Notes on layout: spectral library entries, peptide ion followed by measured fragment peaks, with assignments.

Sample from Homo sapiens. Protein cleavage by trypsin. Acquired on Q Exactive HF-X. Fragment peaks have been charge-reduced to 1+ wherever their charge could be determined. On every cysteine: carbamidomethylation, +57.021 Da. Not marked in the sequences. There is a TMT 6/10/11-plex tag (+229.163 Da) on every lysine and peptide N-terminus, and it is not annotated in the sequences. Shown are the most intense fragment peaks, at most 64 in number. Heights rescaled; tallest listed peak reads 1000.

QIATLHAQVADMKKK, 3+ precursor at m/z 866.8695
110.071	54 imm. H
138.055	24
155.126	24
156.123	27
158.130	17
158.136	21
173.150	23
175.119	14
176.160	17
230.171	196 whole tag
240.135	11
247.198	12
330.235	43 a1
358.230	151 b1
376.277	51 y1
443.318	16 a2
471.314	73 b2
542.351	64 b3
625.389	16 b4-H2O
643.399	92 b4
728.488	11 a5
733.535	26 y2
738.474	32 b5-H2O
756.484	95 b5
893.543	92 b6
964.581	53 b7
981.606	15
1064.641	40 y13++
1066.715	55
1090.795	18 y3
1092.639	69 b8
1191.709	29 b9
1221.835	215 y4
1336.860	41 y5
1358.881	24
1377.771	46 b11
1407.899	76 y6
1506.969	43 y7
1547.936	12
1550.950	22
1634.794	44
1635.027	24 y8
1652.806	10
1688.007	14
1706.066	90 y9
1843.124	104 y10
1866.075	11 b13
1956.208	39 y11
2057.255	44 y12
2194.325	10
2223.337	11 b14
2241.374	63 y14
2283.347	14
2289.364	12
2351.409	12
2369.434	28
2423.464	25
2425.459	57
2441.475	357
2443.479	217
2554.574	16
2580.581	69
2598.601	1000 prec
P(correct): 99%

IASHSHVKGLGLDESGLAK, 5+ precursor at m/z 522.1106
101.071	43
102.055	55 imm. E
110.072	109 imm. H
120.081	87
175.119	167
197.129	240
200.104	73
214.167	41
215.140	521
225.124	44
230.171	299 whole tag
243.135	62
244.094	34
271.177	37
288.204	1000
296.161	43
298.104	33
343.255	41 b1
376.277	381 y1
380.257	35
409.173	52
427.183	37
447.314	337 y2
487.309	40
504.279	50
504.335	127
513.336	124
574.341	50
617.420	58 y4
638.385	47 b4
721.410	104
725.417	36 b5
760.508	46
834.480	57 a6
836.438	129
861.537	62
862.477	47 b6
939.446	53
946.485	34
947.471	46
964.499	65
1008.607	235
1035.534	155
1043.718	305
1123.634	332 y18-H2O++
1164.602	33
1167.611	67
1233.681	37
1234.668	198
1251.692	155
1287.691	62
1318.804	85 b8
1322.730	552
1375.824	72 b9
1407.774	103
1460.914	70 a10
1488.909	58 b10
1545.931	159 b11
1564.899	265
1631.019	53 a12
1659.016	38 b12
1774.042	270 b13
1903.084	64 b14
1972.107	46 b15-H2O
P(correct): 95%

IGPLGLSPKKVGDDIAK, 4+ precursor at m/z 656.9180
120.081	52
156.123	56
173.150	95
175.119	327
186.153	62
188.160	49
214.266	49
230.171	1000 whole tag
269.125	51
301.245	78
315.260	165 a1
329.240	76
343.255	198 b1
376.277	111 y1
400.277	125 b2
447.314	95 y2
506.241	71
508.239	78
560.399	171 y3
586.341	99
667.439	89 b5
675.425	124 y4
737.355	51
780.521	54 b6
788.549	63
817.545	67
847.477	75 y6
867.554	49 b7
873.566	82
977.611	91
1005.606	111
1091.654	94
1119.649	582
1153.545	85
1205.741	173
1232.733	302
1249.696	240
1303.809	48 y8
1331.803	96
1461.847	253
1532.885	115
1602.993	122
1639.847	74
1653.828	85
1657.844	81
1738.914	48
1758.114	179 y10
1810.956	452
1813.965	391
1845.145	111 y11
1910.150	98
1950.241	142 b13
1952.057	79
1969.083	897
2065.266	198 b14
2127.293	143
2225.390	70 y15
2282.409	183 y16
2310.406	100
2316.426	120
2395.497	80
2452.520	49
2469.539	833
2624.659	764 prec
P(correct): 99%